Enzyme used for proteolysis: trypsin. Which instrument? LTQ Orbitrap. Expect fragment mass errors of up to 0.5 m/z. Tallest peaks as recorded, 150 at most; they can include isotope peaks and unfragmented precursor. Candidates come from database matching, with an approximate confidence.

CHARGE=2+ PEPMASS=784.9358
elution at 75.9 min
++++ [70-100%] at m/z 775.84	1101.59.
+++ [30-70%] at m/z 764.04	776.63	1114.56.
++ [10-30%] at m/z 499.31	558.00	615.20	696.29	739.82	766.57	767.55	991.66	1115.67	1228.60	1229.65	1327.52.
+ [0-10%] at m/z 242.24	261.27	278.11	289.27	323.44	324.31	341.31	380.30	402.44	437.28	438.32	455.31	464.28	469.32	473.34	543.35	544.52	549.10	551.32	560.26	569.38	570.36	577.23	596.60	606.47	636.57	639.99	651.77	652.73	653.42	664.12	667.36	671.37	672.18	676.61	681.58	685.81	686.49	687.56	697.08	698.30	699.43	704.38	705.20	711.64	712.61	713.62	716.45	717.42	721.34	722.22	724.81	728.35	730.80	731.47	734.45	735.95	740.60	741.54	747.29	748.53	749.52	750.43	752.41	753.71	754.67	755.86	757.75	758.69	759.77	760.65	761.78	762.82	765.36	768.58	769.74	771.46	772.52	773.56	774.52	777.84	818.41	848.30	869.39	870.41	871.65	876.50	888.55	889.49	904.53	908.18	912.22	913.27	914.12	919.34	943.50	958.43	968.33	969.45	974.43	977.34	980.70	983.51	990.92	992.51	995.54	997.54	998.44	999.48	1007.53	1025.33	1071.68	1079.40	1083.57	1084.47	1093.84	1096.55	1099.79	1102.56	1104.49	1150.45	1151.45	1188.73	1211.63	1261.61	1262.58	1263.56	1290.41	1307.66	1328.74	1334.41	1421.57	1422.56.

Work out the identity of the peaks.
b2	242.24
y3	289.27
b3	341.31
b4-18	437.28
y5	473.34
y12(2+)	558.00
y7	615.20
y8	686.49
b7-17	765.36
prec-18(2+)	775.84
y10-18	870.41
y10	888.55
y10 iso1	889.49
y11-18	999.48
b10-18	1007.53
b11-17	1079.40
y12	1114.56
y12 iso1	1115.67
b12-17	1150.45
b12-17 iso1	1151.45
y13	1228.60
y13 iso1	1229.65
b13-17	1263.56
y14	1327.52

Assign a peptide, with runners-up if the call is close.
QLVNPETTAAAALAAK
Posterior probability: 99%